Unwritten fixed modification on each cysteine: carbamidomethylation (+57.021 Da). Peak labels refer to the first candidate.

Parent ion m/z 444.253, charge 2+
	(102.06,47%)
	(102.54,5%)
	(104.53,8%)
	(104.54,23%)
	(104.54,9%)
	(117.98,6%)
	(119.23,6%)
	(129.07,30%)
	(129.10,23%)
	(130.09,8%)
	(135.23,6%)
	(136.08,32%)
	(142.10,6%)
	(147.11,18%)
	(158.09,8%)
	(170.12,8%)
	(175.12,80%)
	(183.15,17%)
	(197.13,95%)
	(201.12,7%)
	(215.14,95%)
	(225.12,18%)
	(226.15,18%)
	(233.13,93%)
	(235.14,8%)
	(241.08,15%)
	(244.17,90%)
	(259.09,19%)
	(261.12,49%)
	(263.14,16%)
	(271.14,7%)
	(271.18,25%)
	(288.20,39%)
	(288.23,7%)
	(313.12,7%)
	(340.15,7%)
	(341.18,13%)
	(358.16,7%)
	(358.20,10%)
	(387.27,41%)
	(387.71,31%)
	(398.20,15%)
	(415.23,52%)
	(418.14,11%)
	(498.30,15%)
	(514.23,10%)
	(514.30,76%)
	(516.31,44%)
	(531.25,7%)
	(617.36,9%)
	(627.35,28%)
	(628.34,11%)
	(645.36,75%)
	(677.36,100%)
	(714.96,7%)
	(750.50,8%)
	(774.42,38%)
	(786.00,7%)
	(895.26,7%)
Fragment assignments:
- 147.11: y(1)
- 244.17: y(2)
- 358.20: y(3)
- 415.23: y(4)
- 514.30: y(5)
- 677.36: y(6)
- 774.42: y(7)
- 387.71: y(7)++
- 129.10: y(1)-H2O
- 130.09: y(1)-NH3
- 226.15: y(2)-H2O
- 341.18: y(3)-NH3
- 398.20: y(4)-NH3
- 183.15: a(2)
- 531.25: internal PYVGN
- 136.08: imm. Y
Best match: IPYVGNPK [confident, 99%]
Chemical formula: C42H66N10O11 | Theoretical neutral mass: 886.4913 Da | Bond coverage: 7 of 7 | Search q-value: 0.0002 | Source protein: Glutamine synthetase (glnA, A0ABR4RK06) | Protein positions: 347-354 | Species: Bordetella bronchiseptica | Order not fixed by the main ion series: none

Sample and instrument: Sample species: Bordetella bronchiseptica. The sample: material: cells; medium: Stainer-Scholte medium. The proteins had been digested by trypsin. Mass spectrometer used: Q Exactive.